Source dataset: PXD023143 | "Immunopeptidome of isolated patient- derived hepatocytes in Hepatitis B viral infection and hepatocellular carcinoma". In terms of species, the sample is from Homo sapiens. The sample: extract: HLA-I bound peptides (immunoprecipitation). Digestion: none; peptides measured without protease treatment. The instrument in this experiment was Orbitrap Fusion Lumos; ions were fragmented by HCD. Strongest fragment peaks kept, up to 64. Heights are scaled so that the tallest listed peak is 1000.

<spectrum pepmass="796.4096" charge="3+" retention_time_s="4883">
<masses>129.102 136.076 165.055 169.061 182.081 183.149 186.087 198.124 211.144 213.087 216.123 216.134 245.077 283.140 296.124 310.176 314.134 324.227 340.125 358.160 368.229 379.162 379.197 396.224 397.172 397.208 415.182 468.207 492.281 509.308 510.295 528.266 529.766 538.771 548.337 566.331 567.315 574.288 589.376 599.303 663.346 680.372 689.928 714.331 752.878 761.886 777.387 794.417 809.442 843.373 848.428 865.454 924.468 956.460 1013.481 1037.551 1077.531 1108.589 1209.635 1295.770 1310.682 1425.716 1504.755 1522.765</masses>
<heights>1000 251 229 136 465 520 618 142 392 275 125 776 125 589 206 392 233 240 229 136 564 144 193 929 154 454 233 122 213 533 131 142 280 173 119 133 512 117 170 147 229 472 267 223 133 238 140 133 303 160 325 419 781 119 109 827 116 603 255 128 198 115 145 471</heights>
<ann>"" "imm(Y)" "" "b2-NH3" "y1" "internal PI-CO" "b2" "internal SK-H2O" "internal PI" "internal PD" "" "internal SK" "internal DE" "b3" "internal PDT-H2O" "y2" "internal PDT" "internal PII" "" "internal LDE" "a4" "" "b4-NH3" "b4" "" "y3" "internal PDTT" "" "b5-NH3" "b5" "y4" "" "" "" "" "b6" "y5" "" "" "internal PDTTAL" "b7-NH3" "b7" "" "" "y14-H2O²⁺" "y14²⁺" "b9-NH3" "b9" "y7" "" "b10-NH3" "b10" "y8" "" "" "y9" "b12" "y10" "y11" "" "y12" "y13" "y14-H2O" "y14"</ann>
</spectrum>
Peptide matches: {"ANPIIGNGGAPDTTALDELGLSKY": "confident"}
Calculated monoisotopic mass: 2386.2016 Da | Precursor mass error: +2.2 ppm | Backbone bonds with an ion: 20 of 23 | Protein: Carbamoyl-phosphate synthase [ammonia], mitochondrial (CPS1, P31327) | Residues: 97-120 | Observed mass: 2386.207 Da